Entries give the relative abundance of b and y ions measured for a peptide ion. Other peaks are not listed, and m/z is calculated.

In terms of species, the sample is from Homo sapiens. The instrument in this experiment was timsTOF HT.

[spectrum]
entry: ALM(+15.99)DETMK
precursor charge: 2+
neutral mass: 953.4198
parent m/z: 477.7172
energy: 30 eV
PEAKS
[278.153, 100.00] "y(2)"
[379.201, 44.43] "y(3)"
[508.244, 34.35] "y(4)"
[623.271, 42.43] "y(5)"
[677.281, 66.65] "b(6)"
[770.306, 48.49] "y(6)"
[883.390, 41.41] "y(7)"

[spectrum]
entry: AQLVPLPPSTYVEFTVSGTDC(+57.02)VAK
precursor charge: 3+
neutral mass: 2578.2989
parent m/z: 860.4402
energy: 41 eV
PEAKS
[200.103, 24.58] "b(2)"
[313.187, 95.07] "b(3)"
[317.218, 14.76] "y(3)"
[412.255, 89.50] "b(4)"
[468.726, 29.17] "y(9)^2+"
[477.249, 19.35] "y(4)"
[509.308, 27.22] "b(5)"
[519.250, 26.56] "y(10)^2+"
[592.276, 21.97] "y(5)"
[592.784, 41.97] "y(11)^2+"
[622.392, 55.42] "b(6)"
[693.324, 38.04] "y(6)"
[719.445, 18.03] "b(7)"
[750.345, 100.00] "y(7)"
[816.498, 12.13] "b(8)"
[837.377, 36.40] "y(8)"
[930.938, 21.31] "y(17)^2+"
[936.445, 65.23] "y(9)"
[979.464, 60.99] "y(18)^2+"
[1004.578, 31.47] "b(10)"
[1037.493, 25.24] "y(10)"
[1084.533, 76.71] "y(20)^2+"
[1134.067, 42.94] "y(21)^2+"
[1167.641, 10.16] "b(11)"
[1184.562, 29.83] "y(11)"
[1190.609, 9.84] "y(22)^2+"
[1266.709, 26.22] "b(12)"
[1313.604, 14.43] "y(12)"
[1395.752, 16.39] "b(13)"
[1412.673, 15.09] "y(13)"

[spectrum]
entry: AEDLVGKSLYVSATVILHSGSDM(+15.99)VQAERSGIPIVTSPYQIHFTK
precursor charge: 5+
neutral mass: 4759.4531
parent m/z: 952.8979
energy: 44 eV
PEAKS
[201.087, 22.08] "b(2)"
[248.160, 14.81] "y(2)"
[316.114, 29.86] "b(3)"
[387.219, 15.30] "y(6)^2+"
[395.229, 37.87] "y(3)"
[429.198, 32.28] "b(4)"
[468.751, 22.81] "y(7)^2+"
[517.277, 57.03] "y(8)^2+"
[528.266, 34.23] "b(5)"
[532.288, 43.70] "y(4)"
[538.785, 23.79] "b(10)^2+"
[560.793, 85.94] "y(9)^2+"
[585.288, 23.55] "b(6)"
[588.319, 28.88] "b(11)^2+"
[611.317, 58.98] "y(10)^2+"
[631.835, 14.56] "b(12)^2+"
[645.372, 66.50] "y(5)"
[660.851, 15.05] "y(11)^2+"
[667.354, 20.39] "b(13)^2+"
[713.383, 20.14] "b(7)"
[717.393, 15.77] "y(12)^2+"
[717.877, 17.71] "b(14)^2+"
[765.919, 28.64] "y(13)^2+"
[767.412, 16.75] "b(15)^2+"
[773.430, 29.37] "y(6)"
[800.415, 11.16] "b(8)"
[823.954, 27.17] "b(16)^2+"
[880.496, 12.62] "b(17)^2+"
[894.488, 20.14] "y(16)^2+"
[913.499, 20.39] "b(9)"
[936.494, 18.20] "y(7)"
[949.025, 31.30] "b(18)^2+"
[992.541, 34.96] "b(19)^2+"
[1021.052, 19.42] "b(20)^2+"
[1033.547, 100.00] "y(8)"
[1064.568, 13.59] "b(21)^2+"
[1072.579, 13.11] "y(19)^2+"
[1076.562, 27.42] "b(10)"
[1120.579, 39.58] "y(9)"
[1122.081, 21.85] "b(22)^2+"
[1136.608, 6.56] "y(20)^2+"
[1175.631, 17.24] "b(11)"
[1186.142, 13.59] "y(21)^2+"
[1195.599, 14.56] "b(23)^2+"
[1221.626, 37.62] "y(10)"
[1245.133, 16.75] "b(24)^2+"
[1259.660, 16.50] "y(22)^2+"
[1262.663, 18.20] "b(12)"
[1309.162, 8.01] "b(25)^2+"
[1320.695, 8.98] "y(11)"
[1333.700, 27.66] "b(13)"
[1344.681, 7.04] "b(26)^2+"
[1360.689, 16.26] "y(24)^2+"
[1389.200, 11.65] "y(25)^2+"
[1432.716, 10.68] "y(26)^2+"
[1433.779, 11.65] "y(12)"
[1434.747, 9.95] "b(14)"
[1487.253, 9.47] "b(28)^2+"
[1533.816, 17.71] "b(15)"
[1559.280, 12.62] "b(30)^2+"
[1646.900, 8.01] "b(16)"
[1663.864, 9.47] "y(30)^2+"

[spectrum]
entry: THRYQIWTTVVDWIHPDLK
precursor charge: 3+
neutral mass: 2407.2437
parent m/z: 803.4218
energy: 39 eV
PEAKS
[260.197, 58.89] "y(2)"
[343.672, 38.72] "b(5)^2+"
[375.224, 46.78] "y(3)"
[472.277, 100.00] "y(4)"
[493.254, 91.11] "b(7)^2+"
[512.267, 45.17] "y(8)^2+"
[543.778, 31.45] "b(8)^2+"
[561.801, 68.55] "y(9)^2+"
[594.301, 52.44] "b(9)^2+"
[609.336, 55.66] "y(5)"
[643.836, 40.33] "b(10)^2+"
[686.337, 43.55] "b(5)"
[722.420, 33.86] "y(6)"
[750.883, 85.50] "b(12)^2+"
[799.421, 35.47] "b(6)"
[805.422, 29.83] "y(13)^2+"
[843.923, 54.05] "b(13)^2+"
[908.499, 37.92] "y(7)"
[1007.525, 33.86] "y(16)^2+"
[1023.526, 50.00] "y(8)"
[1075.034, 41.94] "b(17)^2+"
[1086.548, 42.75] "b(8)"
[1122.594, 37.08] "y(9)"
[1131.576, 34.67] "b(18)^2+"
[1187.596, 37.92] "b(9)"
[1322.710, 25.81] "y(11)"
[1609.837, 23.39] "y(13)"

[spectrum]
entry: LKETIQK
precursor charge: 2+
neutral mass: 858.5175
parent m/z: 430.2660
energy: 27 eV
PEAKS
[242.186, 21.01] "b(2)"
[275.171, 21.30] "y(2)"
[371.229, 14.50] "b(3)"
[388.255, 16.86] "y(3)"
[472.277, 19.82] "b(4)"
[489.303, 75.15] "y(4)"
[585.361, 21.30] "b(5)"
[618.346, 100.00] "y(5)"
[713.419, 17.75] "b(6)"
[746.441, 44.97] "y(6)"

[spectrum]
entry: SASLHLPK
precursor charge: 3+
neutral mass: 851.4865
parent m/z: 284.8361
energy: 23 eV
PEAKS
[244.166, 79.83] "y(2)"
[247.658, 100.00] "y(4)^2+"
[357.250, 63.28] "y(3)"
[494.309, 51.37] "y(4)"
[694.425, 66.99] "y(6)"

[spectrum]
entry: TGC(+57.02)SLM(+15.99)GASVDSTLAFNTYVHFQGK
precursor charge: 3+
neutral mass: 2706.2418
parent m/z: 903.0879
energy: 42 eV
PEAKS
[319.107, 68.95] "b(3)"
[332.193, 56.05] "y(3)"
[406.139, 35.60] "b(4)"
[439.730, 75.00] "y(7)^2+"
[479.261, 68.95] "y(4)"
[519.223, 43.95] "b(5)"
[547.275, 100.00] "y(9)^2+"
[616.320, 69.68] "y(5)"
[620.809, 52.29] "y(10)^2+"
[656.328, 57.57] "y(11)^2+"
[666.259, 60.60] "b(6)"
[715.389, 59.86] "y(6)"
[723.280, 47.73] "b(7)"
[794.317, 28.03] "b(8)"
[806.910, 37.89] "y(14)^2+"
[864.423, 37.89] "y(15)^2+"
[878.452, 30.30] "y(7)"
[881.349, 26.51] "b(9)"
[957.473, 67.43] "y(17)^2+"
[979.500, 46.97] "y(8)"
[980.418, 23.49] "b(10)"
[992.992, 53.81] "y(18)^2+"
[1021.503, 71.97] "y(19)^2+"
[1093.542, 29.54] "y(9)"
[1095.020, 50.78] "y(20)^2+"
[1151.562, 62.89] "y(21)^2+"
[1195.078, 22.73] "y(22)^2+"
[1240.611, 36.35] "y(10)"
[1283.524, 34.08] "b(13)"
[1311.648, 40.16] "y(11)"

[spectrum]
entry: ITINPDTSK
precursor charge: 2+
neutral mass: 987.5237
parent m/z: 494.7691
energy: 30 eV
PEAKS
[335.193, 29.32] "y(3)"
[450.219, 30.91] "y(4)"
[547.272, 100.00] "y(5)"
[661.315, 19.78] "y(6)"
[755.393, 10.46] "b(7)"
[774.399, 35.45] "y(7)"
[875.447, 43.19] "y(8)"

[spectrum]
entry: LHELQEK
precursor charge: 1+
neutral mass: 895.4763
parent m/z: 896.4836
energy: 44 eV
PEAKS
[251.150, 79.64] "b(2)"
[380.193, 63.57] "b(3)"
[404.214, 84.77] "y(3)"
[493.277, 92.38] "b(4)"
[517.298, 55.91] "y(4)"
[621.336, 77.10] "b(5)"
[646.341, 100.00] "y(5)"
[750.378, 72.90] "b(6)"
[783.400, 44.07] "y(6)"

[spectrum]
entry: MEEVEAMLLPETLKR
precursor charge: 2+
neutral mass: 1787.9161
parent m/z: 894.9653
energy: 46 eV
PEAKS
[261.090, 51.95] "b(2)"
[303.214, 15.42] "y(2)"
[390.133, 65.23] "b(3)"
[416.298, 27.59] "y(3)"
[489.201, 45.87] "b(4)"
[517.346, 41.21] "y(4)"
[618.244, 44.09] "b(5)"
[646.388, 20.79] "y(5)"
[689.281, 75.63] "b(6)"
[743.441, 26.17] "y(6)"
[820.322, 38.35] "b(7)"
[856.525, 100.00] "y(7)"
[933.406, 45.87] "b(8)"
[969.609, 50.88] "y(8)"
[1046.490, 27.59] "b(9)"
[1100.650, 32.98] "y(9)"
[1171.687, 15.77] "y(10)"
[1300.729, 49.83] "y(11)"
[1399.798, 13.26] "y(12)"

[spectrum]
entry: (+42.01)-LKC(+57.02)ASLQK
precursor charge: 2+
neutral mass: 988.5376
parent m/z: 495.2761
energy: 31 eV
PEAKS
[275.171, 39.70] "y(2)"
[284.197, 39.18] "b(2)"
[388.255, 24.12] "y(3)"
[444.228, 38.18] "b(3)"
[475.287, 33.67] "y(4)"
[515.265, 22.11] "b(4)"
[546.325, 18.09] "y(5)"
[602.297, 21.11] "b(5)"
[706.355, 100.00] "y(6)"

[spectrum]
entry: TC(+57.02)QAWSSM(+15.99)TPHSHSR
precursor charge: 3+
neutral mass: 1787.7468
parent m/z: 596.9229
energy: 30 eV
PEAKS
[262.086, 30.35] "b(2)"
[360.680, 45.51] "y(6)^2+"
[390.144, 30.35] "b(3)"
[399.210, 33.72] "y(3)"
[461.181, 100.00] "b(4)"
[486.242, 21.91] "y(4)"
[528.238, 21.91] "y(9)^2+"
[571.754, 61.23] "y(10)^2+"
[623.301, 26.98] "y(5)"
[664.794, 34.28] "y(11)^2+"
[700.312, 69.09] "y(12)^2+"
[720.354, 58.98] "y(6)"
[734.293, 26.42] "b(6)"
[764.341, 92.68] "y(13)^2+"
[821.401, 38.21] "y(7)"
[844.357, 50.59] "y(14)^2+"
[1142.501, 16.86] "y(10)"

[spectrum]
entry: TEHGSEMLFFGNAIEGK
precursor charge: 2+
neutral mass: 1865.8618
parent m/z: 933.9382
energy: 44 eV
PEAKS
[368.156, 100.00] "b(3)"
[688.362, 48.95] "y(7)"
[772.293, 52.10] "b(7)"
[835.431, 48.95] "y(8)"
[1032.446, 53.12] "b(9)"
[1226.624, 39.58] "y(11)"
[1421.615, 57.28] "b(13)"

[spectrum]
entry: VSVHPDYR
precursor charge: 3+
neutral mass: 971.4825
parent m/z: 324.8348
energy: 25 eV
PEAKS
[338.182, 57.28] "y(2)"
[344.164, 100.00] "y(5)^2+"
[453.209, 43.58] "y(3)"
[550.262, 55.57] "y(4)"
[687.321, 32.47] "y(5)"